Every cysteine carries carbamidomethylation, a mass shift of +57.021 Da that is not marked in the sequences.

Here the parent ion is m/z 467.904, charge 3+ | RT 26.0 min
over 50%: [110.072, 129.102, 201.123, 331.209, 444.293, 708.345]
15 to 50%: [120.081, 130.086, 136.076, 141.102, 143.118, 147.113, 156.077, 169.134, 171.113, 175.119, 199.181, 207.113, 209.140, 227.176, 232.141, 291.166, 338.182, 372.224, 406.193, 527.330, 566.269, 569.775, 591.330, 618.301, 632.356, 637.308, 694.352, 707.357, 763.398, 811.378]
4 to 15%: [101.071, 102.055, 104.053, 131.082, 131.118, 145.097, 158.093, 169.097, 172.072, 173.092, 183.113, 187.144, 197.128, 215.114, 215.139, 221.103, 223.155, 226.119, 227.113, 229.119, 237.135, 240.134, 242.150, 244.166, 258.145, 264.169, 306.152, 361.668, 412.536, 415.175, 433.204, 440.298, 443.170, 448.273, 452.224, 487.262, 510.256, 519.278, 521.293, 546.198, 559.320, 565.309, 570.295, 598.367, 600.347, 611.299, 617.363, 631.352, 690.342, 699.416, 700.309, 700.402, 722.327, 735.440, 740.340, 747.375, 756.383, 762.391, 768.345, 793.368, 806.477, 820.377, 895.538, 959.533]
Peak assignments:
  444.293 y4
  110.072 imm. H
  331.209 y3
  175.119 y1
  232.141 y2
  527.330 y5-CH4SO
  406.193 b8^2+
  811.378 b8
  591.330 y5
  895.538 y9-CH4SO
  443.170 b4
  722.327 b7-H2O
  158.093 y1-NH3
  699.416 y7-CH4SO
  131.082 a2
  598.367 y6-CH4SO
  959.533 y9
  793.368 b8-H2O
  747.375 b8-CH4SO
  104.053 imm. M
  361.668 b7-H2O^2+
  215.114 y2-NH3
  740.340 b7
  415.175 a4
Sequences that fit:
* ASM(ox)HPVTAM(ox)LVGR [firm]
Mods: oxidation on M3 and oxidation on M9
Elemental formula: C58H100N18O18S2
Backbone bonds with an ion: 7 of 12
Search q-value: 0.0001
Precursor neutral mass: 1400.690 Da

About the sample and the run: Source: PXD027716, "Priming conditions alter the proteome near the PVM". Biological source: Mus musculus. Conditions of this sample: strain: T. gondii ME49 expressing GFP and luciferase; material: bone marrow-derived dendritic cells; treatment: Toxoplasma gondii infection; time: 2 h post-infection. The sample was digested using trypsin. Setup: Q Exactive HF, HCD.